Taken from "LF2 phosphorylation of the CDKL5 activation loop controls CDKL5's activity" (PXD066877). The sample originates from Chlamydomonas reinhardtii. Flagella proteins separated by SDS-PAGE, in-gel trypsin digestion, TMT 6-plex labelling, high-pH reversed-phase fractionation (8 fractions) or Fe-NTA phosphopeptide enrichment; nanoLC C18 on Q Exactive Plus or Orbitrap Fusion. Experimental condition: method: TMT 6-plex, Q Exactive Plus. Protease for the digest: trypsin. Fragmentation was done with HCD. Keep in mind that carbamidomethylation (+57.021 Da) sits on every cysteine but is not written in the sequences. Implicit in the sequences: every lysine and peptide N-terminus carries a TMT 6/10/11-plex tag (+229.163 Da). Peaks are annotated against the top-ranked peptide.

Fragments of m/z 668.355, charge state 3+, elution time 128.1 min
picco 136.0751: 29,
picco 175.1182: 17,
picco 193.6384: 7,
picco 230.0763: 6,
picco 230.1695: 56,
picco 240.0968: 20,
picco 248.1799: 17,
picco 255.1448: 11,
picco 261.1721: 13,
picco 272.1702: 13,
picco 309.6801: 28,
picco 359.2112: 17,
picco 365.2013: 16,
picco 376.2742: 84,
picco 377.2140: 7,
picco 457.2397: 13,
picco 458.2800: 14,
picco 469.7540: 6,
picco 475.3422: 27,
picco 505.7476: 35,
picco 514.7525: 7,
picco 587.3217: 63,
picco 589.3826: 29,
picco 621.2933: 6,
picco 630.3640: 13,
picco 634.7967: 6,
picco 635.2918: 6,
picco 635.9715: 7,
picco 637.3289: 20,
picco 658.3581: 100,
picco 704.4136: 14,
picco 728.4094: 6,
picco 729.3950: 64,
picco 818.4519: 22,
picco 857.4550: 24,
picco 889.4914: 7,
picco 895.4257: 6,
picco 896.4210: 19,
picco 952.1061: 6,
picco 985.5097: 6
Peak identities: 376.27 is y1 +K | 475.34 is y2 +V | 589.38 is y3 +N | 704.41 is y4 +D | 818.45 is y5 +N | 889.49 is y6 +A | 359.21 is b1 +E | 458.28 is b2 +V | 587.32 is b3 +E | 658.36 is b4 +A | 729.40 is b5 +A | 857.46 is b6 +Q | 985.51 is b7 +Q | 630.36 is a4 | 230.08 is int. ND | 230.17 is whole tag
Match: EVEAAQQEANDNVK
Chance of being right: 0.99
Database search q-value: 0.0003
Stretches of unproven order: none